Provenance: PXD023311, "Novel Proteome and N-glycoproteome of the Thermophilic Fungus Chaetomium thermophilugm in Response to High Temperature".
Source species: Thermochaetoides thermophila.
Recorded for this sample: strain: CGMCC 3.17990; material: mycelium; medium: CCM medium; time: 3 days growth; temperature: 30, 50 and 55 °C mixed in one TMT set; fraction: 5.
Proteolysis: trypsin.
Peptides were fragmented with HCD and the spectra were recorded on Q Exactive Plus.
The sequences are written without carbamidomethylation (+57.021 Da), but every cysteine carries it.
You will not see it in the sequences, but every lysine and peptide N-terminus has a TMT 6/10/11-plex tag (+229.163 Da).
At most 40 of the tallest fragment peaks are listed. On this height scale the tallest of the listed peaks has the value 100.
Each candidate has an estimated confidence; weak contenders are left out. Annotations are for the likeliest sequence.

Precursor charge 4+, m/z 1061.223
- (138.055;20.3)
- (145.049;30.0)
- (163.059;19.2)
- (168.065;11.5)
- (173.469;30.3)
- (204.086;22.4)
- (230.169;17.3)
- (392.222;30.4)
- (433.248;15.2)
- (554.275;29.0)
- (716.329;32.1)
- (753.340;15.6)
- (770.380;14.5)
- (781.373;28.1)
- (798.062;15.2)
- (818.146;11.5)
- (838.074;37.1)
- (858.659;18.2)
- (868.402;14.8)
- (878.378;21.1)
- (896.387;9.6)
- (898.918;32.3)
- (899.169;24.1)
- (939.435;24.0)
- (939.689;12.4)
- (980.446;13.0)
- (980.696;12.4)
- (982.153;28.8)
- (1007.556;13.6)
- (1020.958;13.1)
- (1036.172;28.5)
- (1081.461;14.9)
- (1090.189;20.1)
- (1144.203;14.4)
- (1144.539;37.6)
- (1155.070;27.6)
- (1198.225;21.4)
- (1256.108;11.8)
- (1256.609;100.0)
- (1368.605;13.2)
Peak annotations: 781.373 (b5); 868.402 (b6); 1368.605 (b10); 753.340 (b11(2+)); 138.055 (ox HexNAc fragment); 168.065 (ox HexNAc-2H2O); 204.086 (ox HexNAc); 770.380 (Y0(3+)); 838.074 (Y1(3+)); 1155.070 (Y0(2+)); 1256.609 (Y1(2+)); 230.169 (cleaved tag)
Ranking:
- AAYMDSWNAEHGGISNK, glycosylated (about 1931 Da of glycan, composition uncertain), taking the precursor as the M+2 isotope peak	highly likely